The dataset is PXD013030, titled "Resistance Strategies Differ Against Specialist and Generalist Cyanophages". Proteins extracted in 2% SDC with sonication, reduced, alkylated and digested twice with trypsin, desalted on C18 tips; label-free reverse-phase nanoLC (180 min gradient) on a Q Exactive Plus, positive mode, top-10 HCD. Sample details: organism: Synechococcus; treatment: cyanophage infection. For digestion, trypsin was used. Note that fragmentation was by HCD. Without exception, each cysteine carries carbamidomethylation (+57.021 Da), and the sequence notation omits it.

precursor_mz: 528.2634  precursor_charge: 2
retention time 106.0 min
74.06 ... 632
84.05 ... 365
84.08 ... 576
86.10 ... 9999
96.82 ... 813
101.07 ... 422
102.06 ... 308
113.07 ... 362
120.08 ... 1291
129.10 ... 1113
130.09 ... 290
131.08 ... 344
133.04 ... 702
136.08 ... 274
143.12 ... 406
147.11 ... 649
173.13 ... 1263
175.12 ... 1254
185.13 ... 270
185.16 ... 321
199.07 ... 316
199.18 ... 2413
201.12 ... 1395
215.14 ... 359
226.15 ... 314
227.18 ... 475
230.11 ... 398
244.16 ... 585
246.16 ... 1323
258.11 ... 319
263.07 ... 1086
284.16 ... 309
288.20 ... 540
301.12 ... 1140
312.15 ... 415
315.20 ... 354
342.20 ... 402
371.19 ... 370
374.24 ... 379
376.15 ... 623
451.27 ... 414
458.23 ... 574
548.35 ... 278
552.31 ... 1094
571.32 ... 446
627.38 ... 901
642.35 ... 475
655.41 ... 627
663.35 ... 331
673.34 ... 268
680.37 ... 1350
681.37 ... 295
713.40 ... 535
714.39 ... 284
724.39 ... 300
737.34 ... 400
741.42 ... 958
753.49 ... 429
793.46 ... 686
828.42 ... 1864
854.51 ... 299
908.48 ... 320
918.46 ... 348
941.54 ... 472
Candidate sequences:
* M[Oxidation]DLQTYIR | very strong, 99%
Mods: oxidation on M1; Theoretical neutral mass: 1054.5117 Da; Precursor error: +0.5 ppm; Intensity explained: 41%; Order not shown by the fragments: none
Labelled peaks: y1 = 175.12, y2 = 288.20, y3 = 451.27, y4 = 552.31, y5 = 680.37, y6 = 793.46, y7 = 908.48, b2 = 263.07, b3 = 376.15, y5-NH3 = 663.35, b2-CH4SO = 199.07, b3-CH4SO = 312.15, imm T = 74.06, imm Q-NH3 = 84.05, imm L/I = 86.10, imm Q = 101.07, imm Y = 136.08
Probable co-eluting peptide: LIDAALPDAR (2+, m/z 527.80): b2 = 227.18, y2 = 246.16, b3 = 342.20, y4 = 458.23, y5 = 571.32, y6 = 642.35, y8 = 828.42